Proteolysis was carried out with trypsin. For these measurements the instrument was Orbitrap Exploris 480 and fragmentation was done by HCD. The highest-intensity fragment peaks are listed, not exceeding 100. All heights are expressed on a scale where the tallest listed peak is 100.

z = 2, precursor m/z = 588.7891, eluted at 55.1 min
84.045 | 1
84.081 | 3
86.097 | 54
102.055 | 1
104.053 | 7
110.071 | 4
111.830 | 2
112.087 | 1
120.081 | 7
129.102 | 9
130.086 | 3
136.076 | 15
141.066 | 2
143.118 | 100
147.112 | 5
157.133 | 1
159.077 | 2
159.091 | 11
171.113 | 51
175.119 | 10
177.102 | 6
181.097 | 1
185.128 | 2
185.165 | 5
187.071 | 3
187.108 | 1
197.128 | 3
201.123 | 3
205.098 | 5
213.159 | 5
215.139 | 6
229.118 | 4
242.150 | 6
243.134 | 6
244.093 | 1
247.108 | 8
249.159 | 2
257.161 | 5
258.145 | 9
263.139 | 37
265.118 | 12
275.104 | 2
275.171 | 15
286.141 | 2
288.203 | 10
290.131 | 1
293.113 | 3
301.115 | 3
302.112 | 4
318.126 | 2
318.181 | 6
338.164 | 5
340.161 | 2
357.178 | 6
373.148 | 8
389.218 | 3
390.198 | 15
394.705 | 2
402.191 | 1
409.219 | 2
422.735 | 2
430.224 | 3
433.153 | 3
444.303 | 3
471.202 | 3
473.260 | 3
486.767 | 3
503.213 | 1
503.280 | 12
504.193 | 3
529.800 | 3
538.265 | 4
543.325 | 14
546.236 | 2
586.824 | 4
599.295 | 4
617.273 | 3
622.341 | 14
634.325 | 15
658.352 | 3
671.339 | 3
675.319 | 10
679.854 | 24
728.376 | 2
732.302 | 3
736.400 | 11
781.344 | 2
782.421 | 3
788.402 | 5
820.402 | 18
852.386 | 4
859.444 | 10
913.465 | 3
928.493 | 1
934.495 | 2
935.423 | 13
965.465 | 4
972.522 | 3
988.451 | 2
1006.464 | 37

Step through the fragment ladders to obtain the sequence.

For the precursor at m/z 588.7891 in charge state 2+, the neutral mass is 1175.564 Da.

The y ions, taken from the C-terminus, build up from water plus a proton (19.018):
y1 147.112: +128.094 = K
y2 275.171: +128.059 = Q
y3 390.198: +115.027 = D
y4 503.280: +113.082 = L/I
y5 634.325: +131.045 = M
y6 820.402: +186.077 = W
y7 935.423: +115.021 = D
y8 1006.464: +71.041 = A
Last y ion to MH+: 170.11 = perhaps A + V, or G + L/I (order unknown)

b-ion series, N-terminus onward, starting at 1.007 (a proton):
b2 171.113: +170.106 = perhaps A + V, or G + L/I (order unknown)
b3 242.150: +71.037 = A
b4 357.178: +115.028 = D

So far the sequence reads (170.106 Da)ADWMLDQK, with masses in place of the unread parts. I and L are not distinguished.

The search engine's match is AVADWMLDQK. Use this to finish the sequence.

- AV: calculated 170.106, observed 170.106
The whole peptide comes to 1175.564 Da, against 1175.564 measured.

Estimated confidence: 99%
Fragment annotation: 84.05 = imm(Q-NH3); 84.08 = imm(K-NH3); 86.10 = imm(L/I); 104.05 = imm(M); 129.10 = y_1-H2O; 130.09 = y_1-NH3; 143.12 = a_2; 147.11 = y_1; 159.08 = int. AD-CO; 159.09 = imm(W); 171.11 = b_2; 187.07 = int. AD; 201.12 = int. LD-CO; 229.12 = int. LD; 242.15 = b_3; 244.09 = int. DQ; 257.16 = y_2-H2O; 258.15 = y_2-NH3; 275.17 = y_2; 286.14 = int. VAD; 290.13 = int. WM-CO; 302.11 = int. DW; 318.13 = int. WM; 357.18 = b_4; 373.15 = int. ADW; 390.20 = y_3; 402.19 = y_6-NH3++; 433.15 = int. DWM; 503.28 = y_4; 504.19 = int. ADWM; 546.24 = int. DWML; 634.33 = y_5; 820.40 = y_6; 935.42 = y_7; 988.45 = y_8-H2O; 1006.46 = y_8